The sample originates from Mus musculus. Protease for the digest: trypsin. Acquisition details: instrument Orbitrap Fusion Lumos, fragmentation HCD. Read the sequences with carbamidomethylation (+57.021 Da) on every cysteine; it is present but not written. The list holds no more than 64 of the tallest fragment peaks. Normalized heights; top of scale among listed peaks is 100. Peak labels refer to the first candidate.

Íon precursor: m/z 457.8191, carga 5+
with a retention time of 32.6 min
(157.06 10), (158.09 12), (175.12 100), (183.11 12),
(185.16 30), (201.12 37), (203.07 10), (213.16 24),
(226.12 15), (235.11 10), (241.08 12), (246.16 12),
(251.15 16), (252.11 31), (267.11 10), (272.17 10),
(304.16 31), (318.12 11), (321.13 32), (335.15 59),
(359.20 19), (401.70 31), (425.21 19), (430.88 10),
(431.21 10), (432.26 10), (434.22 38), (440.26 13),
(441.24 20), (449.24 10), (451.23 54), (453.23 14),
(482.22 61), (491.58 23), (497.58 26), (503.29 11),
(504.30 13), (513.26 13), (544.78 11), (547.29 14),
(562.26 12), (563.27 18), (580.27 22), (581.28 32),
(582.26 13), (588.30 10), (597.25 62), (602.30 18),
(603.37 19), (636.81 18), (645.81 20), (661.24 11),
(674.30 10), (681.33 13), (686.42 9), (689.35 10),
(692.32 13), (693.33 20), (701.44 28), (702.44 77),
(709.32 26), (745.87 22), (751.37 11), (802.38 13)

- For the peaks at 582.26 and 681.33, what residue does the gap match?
  For a gap of 99.07, the match is valine (V), with residue mass 99.07.

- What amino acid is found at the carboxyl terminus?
  Arginine (R)

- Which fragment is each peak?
  y1-NH3 = 158.09, y1 = 175.12, b2 = 203.07, y2-NH3 = 318.12, y2 = 335.15, b11(3+) = 430.88, b11(3+) isotope = 431.21, y3 = 482.22, b13(3+) = 497.58, b5 = 582.26, y4 = 597.25, b10(2+) = 602.30, b11-H2O(2+) = 636.81, b11(2+) = 645.81, b6 = 681.33, b13(2+) = 745.87

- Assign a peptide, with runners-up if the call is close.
  * SDLHEVKQEHSISPTDFCR 99%

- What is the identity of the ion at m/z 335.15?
  The peak at m/z 335.15 is assigned to y2, which represents the last 2 residues (CR), charge 1+.